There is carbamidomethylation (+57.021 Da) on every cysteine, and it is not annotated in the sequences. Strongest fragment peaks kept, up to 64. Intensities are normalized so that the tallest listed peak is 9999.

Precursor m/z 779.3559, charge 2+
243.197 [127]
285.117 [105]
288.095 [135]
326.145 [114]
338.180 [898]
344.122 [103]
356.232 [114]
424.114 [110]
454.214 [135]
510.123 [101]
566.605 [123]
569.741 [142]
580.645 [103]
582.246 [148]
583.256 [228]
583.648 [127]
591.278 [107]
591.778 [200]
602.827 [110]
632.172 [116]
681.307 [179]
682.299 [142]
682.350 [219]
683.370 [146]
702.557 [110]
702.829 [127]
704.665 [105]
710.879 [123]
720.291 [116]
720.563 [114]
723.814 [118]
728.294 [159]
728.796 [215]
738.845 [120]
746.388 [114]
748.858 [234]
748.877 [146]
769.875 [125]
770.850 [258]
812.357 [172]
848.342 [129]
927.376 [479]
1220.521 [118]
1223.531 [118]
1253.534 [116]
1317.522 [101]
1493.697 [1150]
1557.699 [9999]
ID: LKNM(ox)QDMVEDYR
How sure: 85%
Runners-up: another sequence or form (confidence 15%)
Modifications: oxidation on M4
Calculated monoisotopic mass: 1556.6963 Da
Precursor error: +0.6 ppm
Cleavages seen: 6 of 11
Protein: Keratin, type II cytoskeletal 1 (KRT1, P04264)
Observed mass: 1556.697 Da
Order not shown by the fragments: L1-N3, M4-Q5, E9-D10, Y11-R12
Peak assignments:
243.197 [127] n/a
285.117 [105] n/a
288.095 [135] n/a
326.145 [114] n/a
338.180 [898] y2
344.122 [103] n/a
356.232 [114] b3
424.114 [110] n/a
454.214 [135] n/a
510.123 [101] n/a
566.605 [123] n/a
569.741 [142] n/a
580.645 [103] n/a
582.246 [148] y4
583.256 [228] n/a
583.648 [127] n/a
591.278 [107] n/a
591.778 [200] n/a
602.827 [110] n/a
632.172 [116] n/a
681.307 [179] y5
682.299 [142] n/a
682.350 [219] b6-CH4SO
683.370 [146] n/a
702.557 [110] n/a
702.829 [127] n/a
704.665 [105] n/a
710.879 [123] n/a
720.291 [116] n/a
720.563 [114] n/a
723.814 [118] n/a
728.294 [159] n/a
728.796 [215] n/a
738.845 [120] n/a
746.388 [114] n/a
748.858 [234] n/a
748.877 [146] n/a
769.875 [125] n/a
770.850 [258] prec-NH3++
812.357 [172] y6
848.342 [129] n/a
927.376 [479] y7
1220.521 [118] b10
1223.531 [118] n/a
1253.534 [116] n/a
1317.522 [101] n/a
1493.697 [1150] n/a
1557.699 [9999] prec

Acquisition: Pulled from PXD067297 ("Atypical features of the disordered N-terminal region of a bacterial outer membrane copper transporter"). The origin of the sample is Caulobacter vibrioides NA1000. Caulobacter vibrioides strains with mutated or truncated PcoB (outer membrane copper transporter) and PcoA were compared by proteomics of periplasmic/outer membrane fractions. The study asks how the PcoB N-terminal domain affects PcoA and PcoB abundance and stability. The sample: strain: NA1000; medium: PYE. Enzymatic digestion was performed using trypsin. What were the spectra measured on? timsTOF Pro.